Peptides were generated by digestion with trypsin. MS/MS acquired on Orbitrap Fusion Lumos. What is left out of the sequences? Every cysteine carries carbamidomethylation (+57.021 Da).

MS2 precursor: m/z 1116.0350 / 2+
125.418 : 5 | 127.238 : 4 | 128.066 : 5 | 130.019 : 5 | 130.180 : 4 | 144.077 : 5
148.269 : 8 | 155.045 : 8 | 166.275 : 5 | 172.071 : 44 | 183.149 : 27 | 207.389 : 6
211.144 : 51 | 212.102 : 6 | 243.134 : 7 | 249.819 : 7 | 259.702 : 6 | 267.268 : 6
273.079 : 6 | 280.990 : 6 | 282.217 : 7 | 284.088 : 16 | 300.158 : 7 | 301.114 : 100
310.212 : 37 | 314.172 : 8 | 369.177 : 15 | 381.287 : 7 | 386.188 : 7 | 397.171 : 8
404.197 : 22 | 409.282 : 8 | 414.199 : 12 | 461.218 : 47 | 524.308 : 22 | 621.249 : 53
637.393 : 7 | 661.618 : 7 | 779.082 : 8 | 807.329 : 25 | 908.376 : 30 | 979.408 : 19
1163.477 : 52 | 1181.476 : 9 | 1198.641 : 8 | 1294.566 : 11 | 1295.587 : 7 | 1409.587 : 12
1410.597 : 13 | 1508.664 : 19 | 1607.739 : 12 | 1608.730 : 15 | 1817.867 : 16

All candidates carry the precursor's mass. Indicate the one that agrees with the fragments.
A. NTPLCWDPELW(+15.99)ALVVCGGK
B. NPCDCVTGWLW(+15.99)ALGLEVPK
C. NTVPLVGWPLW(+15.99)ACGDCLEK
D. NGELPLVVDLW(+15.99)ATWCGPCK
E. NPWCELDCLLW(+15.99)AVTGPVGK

Best fit: D
b and y ions matched in the spectrum: 0 for A, 1 for B, 0 for C, 15 for D and 1 for E.

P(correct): 0.90
Annotated peaks: 301.114 (b3), 621.249 (y5), 1163.477 (y9-H2O), 211.144 (internal LP), 461.218 (y4), 172.071 (b2), 310.212 (internal PLV), 908.376 (y7), 183.149 (internal LP-CO), 807.329 (y6), 524.308 (internal PLVVD), 404.197 (y3), 979.408 (y8), 1508.664 (y12), 284.088 (b3-NH3), 1817.867 (y15), 1608.730 (y13 iso1), 1410.597 (y11 iso1), 1607.739 (y13), 1409.587 (y11), 414.199 (b4), 1294.566 (y10), 1181.476 (y9), 397.171 (b4-NH3), 409.282 (internal PLVV), 155.045 (b2-NH3), 314.172 (internal VVD), 243.134 (internal EL), 386.188 (y3-H2O), 300.158 (internal GEL), 637.393 (internal PLVVDL), 144.077 (a2)